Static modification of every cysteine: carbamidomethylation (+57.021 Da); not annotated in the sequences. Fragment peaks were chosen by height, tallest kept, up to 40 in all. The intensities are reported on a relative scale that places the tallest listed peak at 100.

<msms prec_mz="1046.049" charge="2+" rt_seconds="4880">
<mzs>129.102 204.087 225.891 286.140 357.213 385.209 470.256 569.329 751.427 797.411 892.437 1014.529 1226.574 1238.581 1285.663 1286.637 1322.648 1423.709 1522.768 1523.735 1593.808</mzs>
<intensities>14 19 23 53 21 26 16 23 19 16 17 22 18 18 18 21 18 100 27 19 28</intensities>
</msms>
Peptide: VGEVIAVTVEEEDDIAKFK
Probability correct: 0.90
Could also be: none close
Modifications: none | Calculated mass: 2090.0783 Da | Share of listed intensity explained: 65% | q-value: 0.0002 | From protein: Acetyltransferase component of pyruvate dehydrogenase complex (LOC101244498, A0A3Q7H441) | Residues: 199-217 | Stretches of unproven order: V1-E3, V9-K19
Peak labels: 1322.65 -> y11, 1423.71 -> y12 +T, 1522.77 -> y13 +V, 1593.81 -> y14 +A, 797.41 -> y14^2+, 286.14 -> b3 +VGE, 385.21 -> b4 +V, 569.33 -> b6 +IA, 751.43 -> b8-H2O, 129.10 -> a2, 357.21 -> a4

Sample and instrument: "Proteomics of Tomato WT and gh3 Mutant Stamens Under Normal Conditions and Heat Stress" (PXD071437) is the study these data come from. Sampled organism(s): Solanum lycopersicum. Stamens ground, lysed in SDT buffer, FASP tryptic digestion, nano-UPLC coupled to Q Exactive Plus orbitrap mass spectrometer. Experimental condition: strain: Micro-Tom; material: stamens from 10 mm floral buds. The peptides come from proteins digested with trypsin.